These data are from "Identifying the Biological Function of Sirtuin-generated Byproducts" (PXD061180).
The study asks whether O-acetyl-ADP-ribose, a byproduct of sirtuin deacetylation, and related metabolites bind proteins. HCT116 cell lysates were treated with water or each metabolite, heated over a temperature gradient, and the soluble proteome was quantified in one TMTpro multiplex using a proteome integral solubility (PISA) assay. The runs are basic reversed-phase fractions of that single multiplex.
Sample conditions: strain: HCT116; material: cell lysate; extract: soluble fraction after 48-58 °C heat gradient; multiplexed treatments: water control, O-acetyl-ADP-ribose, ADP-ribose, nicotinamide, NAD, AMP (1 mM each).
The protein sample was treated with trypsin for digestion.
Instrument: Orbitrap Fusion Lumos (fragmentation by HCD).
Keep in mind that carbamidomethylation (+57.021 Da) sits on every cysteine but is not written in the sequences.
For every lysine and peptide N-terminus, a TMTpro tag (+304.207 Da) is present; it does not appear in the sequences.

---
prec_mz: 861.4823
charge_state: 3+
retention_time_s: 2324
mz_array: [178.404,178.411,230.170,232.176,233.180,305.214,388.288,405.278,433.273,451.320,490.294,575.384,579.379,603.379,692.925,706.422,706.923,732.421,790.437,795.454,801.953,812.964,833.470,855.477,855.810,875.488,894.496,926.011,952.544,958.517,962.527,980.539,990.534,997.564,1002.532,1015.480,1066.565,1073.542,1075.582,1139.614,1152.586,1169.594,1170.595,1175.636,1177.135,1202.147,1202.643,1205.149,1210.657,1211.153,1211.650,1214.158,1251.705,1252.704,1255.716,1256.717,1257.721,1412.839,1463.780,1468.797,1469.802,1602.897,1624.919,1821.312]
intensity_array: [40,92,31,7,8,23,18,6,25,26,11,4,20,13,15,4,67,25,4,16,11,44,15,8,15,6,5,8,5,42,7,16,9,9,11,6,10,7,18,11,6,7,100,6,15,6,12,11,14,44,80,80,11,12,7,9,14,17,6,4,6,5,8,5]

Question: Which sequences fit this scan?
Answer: QGLETFKPDYSEQK [0.99]

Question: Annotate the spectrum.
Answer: 451.320 -> y1+ | 579.379 -> y2+ | 795.454 -> y4+ | 958.517 -> y5+ | 1073.542 -> y6+ | 1170.595 -> y7+ | 1602.897 -> y8+ | 801.953 -> y8++ | 875.488 -> y9++ | 926.011 -> y10++ | 990.534 -> y11++ | 1075.582 -> y13++ | 433.273 -> b1+ | 490.294 -> b2+ | 603.379 -> b3+ | 732.421 -> b4+ | 833.470 -> b5+ | 980.539 -> b6+ | 1412.839 -> b7+ | 706.923 -> b7++ | 1624.919 -> b9+ | 812.964 -> b9++ | 894.496 -> b10++ | 1002.532 -> b12++ | 1066.565 -> b13++ | 1152.586 -> y7-H2O+ | 962.527 -> b6-H2O+ | 405.278 -> a1+ | 575.384 -> a3+ | 952.544 -> a6+ | 855.477 -> parent-H2O+++ | 855.810 -> parent-NH3+++ | 305.214 -> tag ion

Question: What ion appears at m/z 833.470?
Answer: It is b5+ at m/z 833.470: the first 5 residues (QGLET), charge 1+.

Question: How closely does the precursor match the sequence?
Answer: The calculated m/z is 861.4809, so the error is +1.6 ppm.

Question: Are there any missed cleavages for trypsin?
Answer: Zero missed sites.

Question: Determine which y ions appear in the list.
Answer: y1, y2, y4, y5, y6, y7, y8, y9, y10, y11 and y13.